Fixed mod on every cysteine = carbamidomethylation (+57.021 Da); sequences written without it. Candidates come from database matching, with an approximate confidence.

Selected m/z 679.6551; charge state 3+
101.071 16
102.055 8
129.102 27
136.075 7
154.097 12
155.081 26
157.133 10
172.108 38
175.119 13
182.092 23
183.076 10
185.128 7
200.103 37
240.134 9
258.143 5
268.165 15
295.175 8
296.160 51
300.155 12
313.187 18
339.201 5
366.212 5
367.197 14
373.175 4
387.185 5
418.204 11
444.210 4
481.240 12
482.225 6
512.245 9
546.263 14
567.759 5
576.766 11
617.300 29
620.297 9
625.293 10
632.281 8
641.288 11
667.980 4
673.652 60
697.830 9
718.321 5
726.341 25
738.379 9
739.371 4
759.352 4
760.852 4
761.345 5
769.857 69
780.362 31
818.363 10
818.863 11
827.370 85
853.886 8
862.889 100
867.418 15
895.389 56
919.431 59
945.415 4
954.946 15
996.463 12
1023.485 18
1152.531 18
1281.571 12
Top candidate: QALADSGLEEKDYAQNER
Estimated confidence: 0.50
Other contenders: QAIADSGLEEKDYAQNER 0.50
Leucine and isoleucine cannot be told apart here.
Observed mass: 2035.943 Da
Fragment assignments under the best match: a1 (101.07), imm E (102.06), imm Y (136.08), internal AL-CO (157.13), a2 (172.11), y1 (175.12), b2-H2O (182.09), b2-NH3 (183.08), internal AL (185.13), b2 (200.10), internal EK-H2O (240.13), internal EK (258.14), b3-H2O (295.18), b3-NH3 (296.16), internal LAD (300.16), b3 (313.19), b4-H2O (366.21), b4-NH3 (367.20), internal EKD (373.18), internal EEK (387.19), y3 (418.20), b5-H2O (481.24), b5-NH3 (482.23), y8++ (512.25), y4 (546.26), y9-H2O++ (567.76), y9++ (576.77), y5 (617.30), b12-H2O++ (620.30), b7-H2O (625.29), y10-H2O++ (632.28), y10++ (641.29), precursor-H2O+++ (673.65), y11++ (697.83), y12++ (726.34), b8-H2O (738.38), y13-H2O++ (760.85), y13-NH3++ (761.35), y13++ (769.86), y6 (780.36), y14-H2O++ (818.36), y14-NH3++ (818.86), y14++ (827.37), y15-H2O++ (853.89), y15++ (862.89), y7 (895.39), y16++ (919.43), y17++ (954.95), b10-H2O (996.46), y8 (1023.49), y9 (1152.53), y10 (1281.57)

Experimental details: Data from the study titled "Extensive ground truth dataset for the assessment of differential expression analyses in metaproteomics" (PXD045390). Digestion of the proteins employed trypsin. Precursors were fragmented using HCD; instrument: Orbitrap Exploris 480.